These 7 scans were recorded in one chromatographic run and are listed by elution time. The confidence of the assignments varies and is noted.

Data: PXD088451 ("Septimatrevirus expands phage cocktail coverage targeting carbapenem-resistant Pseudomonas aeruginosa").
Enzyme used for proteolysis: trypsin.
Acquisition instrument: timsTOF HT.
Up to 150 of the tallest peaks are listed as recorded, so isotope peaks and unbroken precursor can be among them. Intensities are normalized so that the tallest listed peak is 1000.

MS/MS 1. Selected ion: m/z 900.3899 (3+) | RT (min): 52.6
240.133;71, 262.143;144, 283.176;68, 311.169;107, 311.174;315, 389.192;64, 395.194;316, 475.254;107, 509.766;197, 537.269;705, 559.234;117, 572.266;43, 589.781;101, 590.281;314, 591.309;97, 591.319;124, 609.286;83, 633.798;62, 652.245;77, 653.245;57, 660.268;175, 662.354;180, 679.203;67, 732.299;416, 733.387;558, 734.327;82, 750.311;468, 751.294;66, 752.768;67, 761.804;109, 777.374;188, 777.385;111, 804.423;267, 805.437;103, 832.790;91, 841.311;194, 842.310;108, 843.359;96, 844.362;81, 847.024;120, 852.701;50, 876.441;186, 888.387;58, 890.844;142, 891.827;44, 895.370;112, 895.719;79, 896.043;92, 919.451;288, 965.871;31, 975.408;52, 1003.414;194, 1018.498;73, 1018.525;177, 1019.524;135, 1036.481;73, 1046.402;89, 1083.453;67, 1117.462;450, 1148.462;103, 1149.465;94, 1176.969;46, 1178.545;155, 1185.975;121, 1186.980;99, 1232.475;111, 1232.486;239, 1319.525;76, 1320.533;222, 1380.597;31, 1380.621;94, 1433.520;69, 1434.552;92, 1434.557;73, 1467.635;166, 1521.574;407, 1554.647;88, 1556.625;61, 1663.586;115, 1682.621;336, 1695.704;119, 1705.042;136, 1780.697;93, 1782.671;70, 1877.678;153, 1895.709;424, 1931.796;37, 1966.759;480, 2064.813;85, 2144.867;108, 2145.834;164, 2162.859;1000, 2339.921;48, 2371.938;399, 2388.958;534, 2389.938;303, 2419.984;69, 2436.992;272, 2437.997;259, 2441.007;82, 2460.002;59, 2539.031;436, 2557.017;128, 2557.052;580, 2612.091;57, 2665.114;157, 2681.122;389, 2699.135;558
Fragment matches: nothing assigned
Peptide: unknown
Measured neutral mass: 2698.148 Da

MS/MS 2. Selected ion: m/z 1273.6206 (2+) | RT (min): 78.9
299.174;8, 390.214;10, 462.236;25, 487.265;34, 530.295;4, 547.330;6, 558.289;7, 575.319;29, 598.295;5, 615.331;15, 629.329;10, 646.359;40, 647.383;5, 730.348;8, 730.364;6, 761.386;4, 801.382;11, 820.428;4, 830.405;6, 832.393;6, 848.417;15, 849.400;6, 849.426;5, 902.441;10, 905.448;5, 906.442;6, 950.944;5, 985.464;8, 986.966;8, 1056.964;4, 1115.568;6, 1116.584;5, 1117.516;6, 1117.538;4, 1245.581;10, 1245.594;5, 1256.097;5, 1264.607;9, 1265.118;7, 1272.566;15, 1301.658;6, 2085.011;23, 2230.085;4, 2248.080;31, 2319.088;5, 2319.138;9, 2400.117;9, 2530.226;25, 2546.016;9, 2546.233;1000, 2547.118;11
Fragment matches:
| m/z | ion |
|---|---|
| 390.21 | y3 +GWK |
| 487.27 | y4 +P |
| 615.33 | y5 +Q |
| 730.35 | y6 +D |
| 801.38 | y7 +A |
| 902.44 | y8 +T |
| 1117.54 | y10 +NT |
| 1245.58 | y11 +Q |
| 950.94 | y17^2+ |
| 2085.01 | y19 +IA |
| 2248.08 | y20 +Y |
| 2319.09 | y21 +A |
| 299.17 | b3 +NLA |
| 462.24 | b4 +Y |
| 575.32 | b5 +I |
| 646.36 | b6 +A |
| 761.39 | b7 +N(+0.98) |
| 848.42 | b8 +S |
| 905.45 | b9 +G |
| 1115.57 | b11 +PL |
| 1301.66 | b12 +W |
| 2400.12 | b22 |
| 598.30 | y5-NH3 |
| 2230.09 | y20-H2O |
| 558.29 | b5-NH3 |
| 629.33 | b6-NH3 |
| 830.41 | b8-H2O |
| 985.46 | b10-NH3 |
| 820.43 | a8 |
| 1264.61 | precursor-H2O^2+ |
| 2546.23 | precursor |
| 849.43 | b8 M+1 |
| 1265.12 | precursor-H2O^2+ M+1 |
Peptide: NLAYIAN(+0.98)SGPLWQNTTADQPGWK
Confidence in the match: 0.85
Could also be: anything else, probability 0.15
Modified residues: deamidation on N7
Formula: C115H168N30O36
Precursor error: +1.1 ppm
Cleavages seen: 18 of 22
Measured neutral mass: 2545.227 Da
Stretches of unproven order: N1-L2, P10-L11, N14-T15, G21-W22

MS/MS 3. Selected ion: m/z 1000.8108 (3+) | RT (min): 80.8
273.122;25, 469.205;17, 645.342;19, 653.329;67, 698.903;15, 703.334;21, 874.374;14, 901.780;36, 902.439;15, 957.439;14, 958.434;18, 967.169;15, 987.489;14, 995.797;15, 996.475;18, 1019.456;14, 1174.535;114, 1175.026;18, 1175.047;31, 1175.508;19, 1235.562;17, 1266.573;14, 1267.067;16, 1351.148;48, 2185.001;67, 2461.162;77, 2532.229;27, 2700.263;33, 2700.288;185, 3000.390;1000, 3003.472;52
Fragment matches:
| m/z | ion |
|---|---|
| 1019.46 | y18^2+ |
| 2185.00 | y19 +F |
| 1174.54 | y20^2+ +Y |
| 2461.16 | y21 +I |
| 2532.23 | y22 +A |
| 1266.57 | y22^2+ |
| 2700.29 | y24 +PA |
| 469.21 | b6 |
| 653.33 | b8 +AI |
| 1175.51 | b12-NH3 |
| 3000.39 | precursor |
| 1267.07 | y22^2+ M+1 |
Peptide: GGGEPAAIYFDNSQT(-18.01)GWYLGMDKDGQLK
Confidence in the match: 0.10
Could also be: GGGEPAAIYFDNSQTGWYLGMD(-18.01)KDGQLK, probability 0.10; GGGEPAAIYFDNSQTGWYLGMDKD(-18.01)GQLK, probability 0.10; GGGEPAAIYFDNS(-18.01)QTGWYLGMDKDGQLK, probability 0.05; anything else, probability 0.65
These differ only in where the modification sits.
Measured neutral mass: 2999.411 Da

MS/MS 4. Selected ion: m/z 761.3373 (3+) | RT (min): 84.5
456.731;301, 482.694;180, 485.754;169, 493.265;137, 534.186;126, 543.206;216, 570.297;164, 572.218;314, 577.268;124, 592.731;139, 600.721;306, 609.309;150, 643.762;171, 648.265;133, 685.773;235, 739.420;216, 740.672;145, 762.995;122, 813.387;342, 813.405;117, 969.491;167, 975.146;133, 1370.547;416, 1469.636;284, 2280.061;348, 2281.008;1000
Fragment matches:
| m/z | ion |
|---|---|
| 609.31 | y6 |
| 813.39 | y8 +GF |
| 456.73 | y9^2+ +V |
| 969.49 | y10 +G |
| 570.30 | y12^2+ +GL |
| 572.22 | b10^2+ |
| 600.72 | b11^2+ +G |
| 1370.55 | b13 +LG |
| 685.77 | b13^2+ |
| 1469.64 | b14 +V |
| 648.27 | b12-H2O^2+ |
Peptide: DN(+0.98)GHQGEWM(+15.99)AGLGVGFNFGGSK
Confidence in the match: 0.60
Could also be: DN(+0.98)GHQGEW(+15.99)MAGLGVGFNFGGSK, probability 0.10; DN(+0.98)GH(+15.99)QGEWMAGLGVGFNFGGSK, probability 0.05; anything else, probability 0.25
These differ only in where the modification sits.
Measured neutral mass: 2280.990 Da

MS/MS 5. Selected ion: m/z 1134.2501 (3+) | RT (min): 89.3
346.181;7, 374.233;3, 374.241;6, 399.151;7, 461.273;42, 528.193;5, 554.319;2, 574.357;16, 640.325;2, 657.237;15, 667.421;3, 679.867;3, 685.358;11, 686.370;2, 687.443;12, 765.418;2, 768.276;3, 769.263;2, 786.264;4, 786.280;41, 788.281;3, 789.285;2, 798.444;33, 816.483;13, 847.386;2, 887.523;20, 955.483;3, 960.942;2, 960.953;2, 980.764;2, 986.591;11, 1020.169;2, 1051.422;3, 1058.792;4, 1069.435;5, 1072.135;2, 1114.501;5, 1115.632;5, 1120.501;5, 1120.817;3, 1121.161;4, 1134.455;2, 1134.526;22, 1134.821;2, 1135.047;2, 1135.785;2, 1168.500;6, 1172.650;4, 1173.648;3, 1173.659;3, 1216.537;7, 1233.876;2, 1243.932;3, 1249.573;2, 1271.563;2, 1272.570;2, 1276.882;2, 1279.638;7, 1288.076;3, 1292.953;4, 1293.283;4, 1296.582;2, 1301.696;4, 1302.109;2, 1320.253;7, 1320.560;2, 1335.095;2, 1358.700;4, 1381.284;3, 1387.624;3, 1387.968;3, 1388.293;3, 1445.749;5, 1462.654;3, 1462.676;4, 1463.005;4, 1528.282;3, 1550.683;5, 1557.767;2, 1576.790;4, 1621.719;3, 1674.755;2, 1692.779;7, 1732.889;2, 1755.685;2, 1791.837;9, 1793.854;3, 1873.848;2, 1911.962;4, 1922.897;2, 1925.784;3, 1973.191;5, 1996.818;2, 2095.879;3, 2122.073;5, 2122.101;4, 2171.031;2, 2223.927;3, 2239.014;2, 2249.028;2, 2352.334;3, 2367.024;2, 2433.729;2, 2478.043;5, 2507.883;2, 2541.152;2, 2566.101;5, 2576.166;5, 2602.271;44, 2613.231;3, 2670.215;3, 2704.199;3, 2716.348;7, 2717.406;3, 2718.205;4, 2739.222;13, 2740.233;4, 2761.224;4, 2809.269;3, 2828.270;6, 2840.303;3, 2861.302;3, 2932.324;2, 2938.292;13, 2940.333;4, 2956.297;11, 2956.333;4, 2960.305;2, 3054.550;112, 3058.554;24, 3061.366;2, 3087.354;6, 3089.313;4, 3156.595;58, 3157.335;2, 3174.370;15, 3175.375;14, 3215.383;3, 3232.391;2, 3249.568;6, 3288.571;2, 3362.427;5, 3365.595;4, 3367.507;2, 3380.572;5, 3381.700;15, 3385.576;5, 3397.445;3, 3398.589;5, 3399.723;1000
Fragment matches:
| m/z | ion |
|---|---|
| 2602.27 | y25 |
| 3054.55 | y29 |
| 346.18 | b3 +MIT |
| 685.36 | b6 +PEL |
| 798.44 | b7 +I |
| 1911.96 | b18 |
| 2122.10 | b20 +PI |
| 3399.72 | precursor |
Peptide: MITPELIPSPFAAQGDKDPIPQTSSTGFANLR via the M+1 peak
Confidence in the match: 0.60
Could also be: anything else, probability 0.40
Measured neutral mass: 3399.728 Da (M+1 peak)

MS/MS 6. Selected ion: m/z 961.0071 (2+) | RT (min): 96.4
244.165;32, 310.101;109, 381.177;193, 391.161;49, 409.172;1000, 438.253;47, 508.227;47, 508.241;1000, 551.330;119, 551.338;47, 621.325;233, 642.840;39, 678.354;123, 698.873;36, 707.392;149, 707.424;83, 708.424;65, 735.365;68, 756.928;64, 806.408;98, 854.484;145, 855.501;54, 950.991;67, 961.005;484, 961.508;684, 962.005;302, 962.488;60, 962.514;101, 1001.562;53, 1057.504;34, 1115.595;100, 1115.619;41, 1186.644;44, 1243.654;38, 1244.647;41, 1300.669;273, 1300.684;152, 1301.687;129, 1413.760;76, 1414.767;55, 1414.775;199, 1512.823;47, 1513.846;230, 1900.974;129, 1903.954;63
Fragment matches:
| m/z | ion |
|---|---|
| 244.17 | y2 +PK |
| 438.25 | y4 +GH |
| 551.33 | y5 +L |
| 707.42 | y7 +GV |
| 854.48 | y8 +F |
| 1001.56 | y9 +F |
| 1115.60 | y10 +N |
| 1186.64 | y11 +A |
| 1243.65 | y12 +G |
| 1300.68 | y13 +G |
| 1413.76 | y14 +I |
| 707.39 | y14^2+ |
| 1512.82 | y15 +V |
| 756.93 | y15^2+ |
| 310.10 | b3 +ASE(+21.98) |
| 409.17 | b4 +V |
| 508.24 | b5 +V |
| 621.33 | b6 +I |
| 678.35 | b7 +G |
| 735.37 | b8 +G |
| 806.41 | b9 +A |
| 698.87 | y14-NH3^2+ |
| 391.16 | b4-H2O |
| 381.18 | a4 |
| 961.01 | precursor^2+ |
| 708.42 | y7 M+1 |
| 961.51 | precursor^2+ M+1 |
| 962.01 | precursor^2+ M+2 |
| 962.51 | precursor^2+ M+3 |
| 1244.65 | y12 M+1 |
| 1301.69 | y13 M+1 |
| 1414.77 | y14 M+1 |
Peptide: ASEVVIGGANFFGVLGHPK with a sodium ion in place of a proton (+21.982 Da) (unlocalised)
Confidence in the match: 0.90
Measured neutral mass: 1920.000 Da

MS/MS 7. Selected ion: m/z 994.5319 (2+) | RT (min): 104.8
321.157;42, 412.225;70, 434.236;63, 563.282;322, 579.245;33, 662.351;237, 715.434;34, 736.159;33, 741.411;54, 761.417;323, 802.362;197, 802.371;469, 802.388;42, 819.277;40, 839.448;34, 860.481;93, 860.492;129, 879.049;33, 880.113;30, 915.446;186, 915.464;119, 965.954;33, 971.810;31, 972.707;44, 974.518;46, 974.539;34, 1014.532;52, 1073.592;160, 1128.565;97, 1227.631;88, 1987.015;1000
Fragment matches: nothing assigned
Peptide: no peptide assigned
Measured neutral mass: 1987.049 Da